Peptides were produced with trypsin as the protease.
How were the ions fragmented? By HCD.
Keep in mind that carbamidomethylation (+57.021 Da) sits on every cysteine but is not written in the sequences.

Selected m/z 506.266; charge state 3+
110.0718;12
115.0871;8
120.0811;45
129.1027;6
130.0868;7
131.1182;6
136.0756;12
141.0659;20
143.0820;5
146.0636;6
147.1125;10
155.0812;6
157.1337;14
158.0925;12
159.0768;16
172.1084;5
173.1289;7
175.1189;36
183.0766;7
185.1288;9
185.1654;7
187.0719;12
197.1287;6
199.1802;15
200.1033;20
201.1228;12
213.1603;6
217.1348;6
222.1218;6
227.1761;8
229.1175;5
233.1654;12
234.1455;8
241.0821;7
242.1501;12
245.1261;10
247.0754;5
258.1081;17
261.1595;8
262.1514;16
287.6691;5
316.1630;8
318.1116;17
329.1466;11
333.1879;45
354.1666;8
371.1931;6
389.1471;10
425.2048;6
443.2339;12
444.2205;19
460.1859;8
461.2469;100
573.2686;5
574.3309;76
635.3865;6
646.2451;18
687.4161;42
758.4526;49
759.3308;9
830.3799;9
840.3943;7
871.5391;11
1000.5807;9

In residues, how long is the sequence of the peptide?
Number of residues: 14.

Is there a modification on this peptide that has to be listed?
No, none.

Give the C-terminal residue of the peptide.
Arginine, R.

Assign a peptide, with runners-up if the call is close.
ADMAQEIALLQASR
P(correct): 0.99

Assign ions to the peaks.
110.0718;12 ?
115.0871;8 ?
120.0811;45 ?
129.1027;6 ?
130.0868;7 ?
131.1182;6 ?
136.0756;12 ?
141.0659;20 ?
143.0820;5 ?
146.0636;6 ?
147.1125;10 ?
155.0812;6 ?
157.1337;14 internal IA-CO
158.0925;12 y1-NH3
159.0768;16 a2
172.1084;5 internal AQ-CO
173.1289;7 ?
175.1189;36 y1
183.0766;7 ?
185.1288;9 internal IA
185.1654;7 ?
187.0719;12 b2
197.1287;6 ?
199.1802;15 internal LL-CO
200.1033;20 internal AQ
201.1228;12 ?
213.1603;6 ?
217.1348;6 ?
222.1218;6 y4-H2O++
227.1761;8 internal LL
229.1175;5 ?
233.1654;12 ?
234.1455;8 ?
241.0821;7 ?
242.1501;12 internal LQ
245.1261;10 y2-NH3
247.0754;5 internal DM
258.1081;17 internal QE
261.1595;8 ?
262.1514;16 y2
287.6691;5 y5++
316.1630;8 y3-NH3
318.1116;17 b3
329.1466;11 internal AQE
333.1879;45 y3
354.1666;8 ?
371.1931;6 internal QEI
389.1471;10 b4
425.2048;6 ?
443.2339;12 y4-H2O
444.2205;19 y4-NH3
460.1859;8 internal MAQE
461.2469;100 y4
573.2686;5 ?
574.3309;76 y5
635.3865;6 ?
646.2451;18 b6
687.4161;42 y6
758.4526;49 y7
759.3308;9 b7
830.3799;9 ?
840.3943;7 ?
871.5391;11 y8
1000.5807;9 y9

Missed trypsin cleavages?
Count: 0.

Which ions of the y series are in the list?
y1, y2, y3, y4, y5, y6, y7, y8 and y9.